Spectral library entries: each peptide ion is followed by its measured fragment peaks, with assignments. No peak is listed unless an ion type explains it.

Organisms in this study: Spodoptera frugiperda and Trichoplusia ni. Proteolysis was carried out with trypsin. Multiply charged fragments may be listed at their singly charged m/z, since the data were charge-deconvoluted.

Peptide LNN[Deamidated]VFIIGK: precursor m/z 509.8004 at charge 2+
577.371 (int. 100) y(5), 791.467 (int. 98) y(7), 317.219 (int. 89) y(3), 905.512 (int. 87) y(8), 204.134 (int. 76) y(2), 430.302 (int. 37) y(4), 676.435 (int. 34) y(6), 211.108 (int. 32) b(2)-NH3,
129.102 (int. 32) y(1)-H2O, 228.135 (int. 31) b(2), 147.113 (int. 30) y(1), 343.161 (int. 30) b(3), 362.170 (int. 18) int. N[Deamidated]VF, 589.301 (int. 16) b(5), 120.081 (int. 15) Imm-F, 475.255 (int. 14) int. N[Deamidated]VFI,
476.215 (int. 13) int. NN[Deamidated]VF, 329.147 (int. 13) int. NN[Deamidated]V, 200.139 (int. 11) a(2), 130.086 (int. 11) y(1)-NH3, 888.481 (int. 11) y(8)-NH3
Certainty: confident

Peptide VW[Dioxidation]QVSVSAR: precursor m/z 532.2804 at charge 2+
746.417 (int. 100) y(7), 519.289 (int. 87) y(5), 618.359 (int. 57) y(6), 964.491 (int. 31) y(8), 318.145 (int. 27) b(2), 446.204 (int. 16) b(3), 333.189 (int. 14) y(3), 175.119 (int. 14) y(1),
729.390 (int. 12) y(7)-NH3, 432.258 (int. 10) y(4), 347.136 (int. 7) int. W[Dioxidation]Q, 947.458 (int. 7) y(8)-NH3, 364.704 (int. 5) y(7)-H2O++, 728.407 (int. 4) y(7)-H2O, 258.143 (int. 3) int. VSA, 290.149 (int. 3) a(2),
228.134 (int. 3) int. QV, 200.139 (int. 2) int. QV-CO
Certainty: fairly confident

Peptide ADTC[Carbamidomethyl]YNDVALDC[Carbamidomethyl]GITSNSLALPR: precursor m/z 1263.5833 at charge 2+
1288.664 (int. 100) y(12), 1403.682 (int. 91) y(13), 958.539 (int. 64) y(9), 1516.806 (int. 62) y(14), 272.172 (int. 55) y(2), 1128.635 (int. 36) y(11), 857.470 (int. 25) y(8), 385.259 (int. 12) y(3),
456.293 (int. 12) y(4), 1570.774 (int. 11) y(15)-NH3, 1071.613 (int. 11) y(10), 175.120 (int. 8) y(1)
Certainty: confident